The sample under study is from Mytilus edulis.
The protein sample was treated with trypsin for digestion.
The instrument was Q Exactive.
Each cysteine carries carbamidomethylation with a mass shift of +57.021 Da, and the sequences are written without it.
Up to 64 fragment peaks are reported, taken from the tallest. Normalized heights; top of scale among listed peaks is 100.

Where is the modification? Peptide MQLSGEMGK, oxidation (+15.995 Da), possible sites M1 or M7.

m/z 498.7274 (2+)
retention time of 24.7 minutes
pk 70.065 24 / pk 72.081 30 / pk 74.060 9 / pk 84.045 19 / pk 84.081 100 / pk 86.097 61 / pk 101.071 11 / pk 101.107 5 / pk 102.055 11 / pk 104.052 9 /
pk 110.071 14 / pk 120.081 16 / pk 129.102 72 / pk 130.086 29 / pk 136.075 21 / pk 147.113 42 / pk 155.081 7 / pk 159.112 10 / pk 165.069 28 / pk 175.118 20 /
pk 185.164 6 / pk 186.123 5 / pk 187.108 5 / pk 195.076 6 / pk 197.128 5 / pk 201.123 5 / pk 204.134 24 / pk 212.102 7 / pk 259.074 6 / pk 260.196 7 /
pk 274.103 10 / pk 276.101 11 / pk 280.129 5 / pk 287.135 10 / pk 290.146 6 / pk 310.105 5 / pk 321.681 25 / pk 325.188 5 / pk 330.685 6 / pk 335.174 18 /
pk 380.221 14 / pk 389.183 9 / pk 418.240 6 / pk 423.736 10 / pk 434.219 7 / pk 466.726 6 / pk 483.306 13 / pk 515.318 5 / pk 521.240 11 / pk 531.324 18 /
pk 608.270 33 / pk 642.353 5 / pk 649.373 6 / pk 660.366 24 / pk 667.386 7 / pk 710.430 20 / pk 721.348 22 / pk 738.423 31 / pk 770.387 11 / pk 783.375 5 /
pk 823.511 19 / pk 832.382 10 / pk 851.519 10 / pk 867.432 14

Evidence: y3 at 335.174, y6 at 608.270 and y7 at 721.348. Fits M1. Does not fit M7. Assigned site M1: M(ox)QLSGEMGK.

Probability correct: 0.99
Peaks accounted for: {"84.045": "imm E-H2O", "84.081": "imm K-NH3", "86.097": "imm L/I", "101.071": "imm Q", "101.107": "imm K", "102.055": "imm E", "104.052": "imm M", "129.102": "y1-H2O", "130.086": "y1-NH3", "147.113": "y1", "186.123": "y2-H2O", "187.108": "y2-NH3", "204.134": "y2", "212.102": "b2-CH4SO", "259.074": "b2-NH3", "274.103": "SGE internal", "276.101": "b2", "325.188": "b3-CH4SO", "335.174": "y3", "389.183": "b3", "466.726": "parent-CH4SO(2+)", "521.240": "y5", "608.270": "y6", "721.348": "y7", "832.382": "y8-NH3"}